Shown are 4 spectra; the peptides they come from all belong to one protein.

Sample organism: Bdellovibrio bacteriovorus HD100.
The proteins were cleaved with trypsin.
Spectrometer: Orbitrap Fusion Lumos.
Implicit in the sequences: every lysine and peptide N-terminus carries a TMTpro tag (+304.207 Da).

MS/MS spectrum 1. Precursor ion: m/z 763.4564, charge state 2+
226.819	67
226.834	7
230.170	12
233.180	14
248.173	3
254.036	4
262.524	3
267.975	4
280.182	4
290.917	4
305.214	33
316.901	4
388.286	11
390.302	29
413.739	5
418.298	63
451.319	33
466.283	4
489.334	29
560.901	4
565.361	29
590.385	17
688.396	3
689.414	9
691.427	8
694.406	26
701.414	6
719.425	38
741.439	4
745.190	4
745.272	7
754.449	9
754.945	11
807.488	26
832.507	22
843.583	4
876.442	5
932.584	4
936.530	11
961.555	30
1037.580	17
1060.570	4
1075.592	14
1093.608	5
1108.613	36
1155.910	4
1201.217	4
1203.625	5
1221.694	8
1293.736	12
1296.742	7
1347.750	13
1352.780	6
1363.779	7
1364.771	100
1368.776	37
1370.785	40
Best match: IATELENK
Match confidence: almost certain
Other possibilities: none close
Peaks accounted for: 418.298 = b1 | 719.425 = b4 | 1108.613 = y7 | 305.214 = tag ion | 451.319 = y1 | 961.555 = b6 | 565.361 = y2 | 390.302 = a1 | 489.334 = b2 | 694.406 = y3 | 807.488 = y4 | 832.507 = b5 | 590.385 = b3 | 1037.580 = y6 | 1075.592 = b7 | 936.530 = y5 | 754.945 = prec-NH3++ | 754.449 = prec-H2O++ | 691.427 = a4 | 701.414 = b4-H2O

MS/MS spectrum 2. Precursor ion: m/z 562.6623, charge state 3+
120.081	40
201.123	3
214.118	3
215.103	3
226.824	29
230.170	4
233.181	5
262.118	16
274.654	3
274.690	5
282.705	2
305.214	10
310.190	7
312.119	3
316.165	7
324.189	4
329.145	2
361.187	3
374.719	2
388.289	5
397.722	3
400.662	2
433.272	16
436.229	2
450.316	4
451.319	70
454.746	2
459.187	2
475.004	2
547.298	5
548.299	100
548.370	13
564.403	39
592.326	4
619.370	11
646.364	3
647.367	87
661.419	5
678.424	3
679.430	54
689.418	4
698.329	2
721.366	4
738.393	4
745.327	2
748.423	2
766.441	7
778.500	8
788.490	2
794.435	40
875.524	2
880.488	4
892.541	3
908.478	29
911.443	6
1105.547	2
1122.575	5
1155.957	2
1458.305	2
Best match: QDVFNVDLK
Match confidence: almost certain
Other possibilities: none close
Peaks accounted for: 548.299 = b2 | 647.367 = b3 | 451.319 = y1 | 679.430 = y3 | 120.081 = immonium F | 794.435 = b4 | 564.403 = y2 | 908.478 = b5 | 433.272 = b1 | 262.118 = int. FN | 619.370 = a3 | 305.214 = tag ion | 778.500 = y4 | 766.441 = a4 | 661.419 = y3-H2O | 1122.575 = b7 | 880.488 = a5 | 215.103 = int. DV | 361.187 = int. VFN | 214.118 = int. NV | 892.541 = y5 | 329.145 = int. NVD | 1105.547 = b7-NH3 | 282.705 = y2++

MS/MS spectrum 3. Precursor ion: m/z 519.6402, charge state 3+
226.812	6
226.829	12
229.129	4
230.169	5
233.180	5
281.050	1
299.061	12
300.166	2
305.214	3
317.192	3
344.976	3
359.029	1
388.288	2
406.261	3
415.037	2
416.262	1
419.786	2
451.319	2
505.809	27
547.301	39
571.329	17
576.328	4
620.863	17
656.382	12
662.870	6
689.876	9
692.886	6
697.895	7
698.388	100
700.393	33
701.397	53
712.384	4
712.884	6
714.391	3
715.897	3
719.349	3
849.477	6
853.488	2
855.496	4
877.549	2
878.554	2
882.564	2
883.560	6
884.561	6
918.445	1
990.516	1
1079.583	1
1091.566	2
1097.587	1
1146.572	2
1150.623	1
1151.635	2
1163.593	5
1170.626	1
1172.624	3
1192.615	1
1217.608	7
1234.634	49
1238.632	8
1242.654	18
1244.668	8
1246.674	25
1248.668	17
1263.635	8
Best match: TKGDMVAAR
Match confidence: almost certain
Other possibilities: none close
Peaks accounted for: 547.301 = y5 | 505.809 = b4++ | 571.329 = b5++ | 620.863 = b6++ | 656.382 = b7++ | 576.328 = y8++ | 229.129 = y2-NH3 | 305.214 = tag ion | 317.192 = y3 | 719.349 = y7 | 406.261 = b1 | 419.786 = b2++ | 878.554 = b3-NH3 | 300.166 = y3-NH3 | 416.262 = y4

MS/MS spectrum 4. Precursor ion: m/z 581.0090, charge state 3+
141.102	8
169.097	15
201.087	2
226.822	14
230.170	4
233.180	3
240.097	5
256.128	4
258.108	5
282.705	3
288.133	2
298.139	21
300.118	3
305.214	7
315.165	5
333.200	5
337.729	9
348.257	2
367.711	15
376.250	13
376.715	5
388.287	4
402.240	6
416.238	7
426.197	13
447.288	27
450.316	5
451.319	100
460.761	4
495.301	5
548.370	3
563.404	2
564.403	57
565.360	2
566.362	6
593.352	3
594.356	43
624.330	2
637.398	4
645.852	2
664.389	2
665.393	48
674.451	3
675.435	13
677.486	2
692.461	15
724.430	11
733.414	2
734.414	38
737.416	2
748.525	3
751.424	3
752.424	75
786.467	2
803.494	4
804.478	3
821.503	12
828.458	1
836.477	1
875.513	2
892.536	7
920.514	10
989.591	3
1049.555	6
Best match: AAFASPAEQLK
Match confidence: almost certain
Other possibilities: none close
Peaks accounted for: 451.319 = y1 | 752.424 = b5 | 564.403 = y2 | 665.393 = b4 | 594.356 = b3 | 734.414 = b5-H2O | 447.288 = b2 | 298.139 = int. PAE | 169.097 = int. PA | 692.461 = y3 | 376.250 = b1 | 675.435 = y3-NH3 | 426.197 = int. PAEQ | 821.503 = y4 | 724.430 = a5 | 920.514 = b7 | 141.102 = int. PA-CO | 892.536 = y5 | 305.214 = tag ion | 1049.555 = b8 | 566.362 = a3 | 495.301 = y6++ | 240.097 = int. EQ-H2O | 258.108 = int. EQ | 803.494 = y4-H2O | 256.128 = int. ASP | 637.398 = a4 | 674.451 = y3-H2O | 989.591 = y6 | 804.478 = y4-NH3 | 282.705 = y2++ | 875.513 = y5-NH3 | 348.257 = a1 | 201.087 = int. AE

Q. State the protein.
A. Two-component response regulator (Bd2402, Q6MKI8).

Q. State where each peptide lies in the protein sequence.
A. AAFASPAEQLK (395-405), IATELENK (410-417), TKGDMVAAR (586-594), QDVFNVDLK (624-632).

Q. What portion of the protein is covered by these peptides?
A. 37 of 642 residues, which is 6%.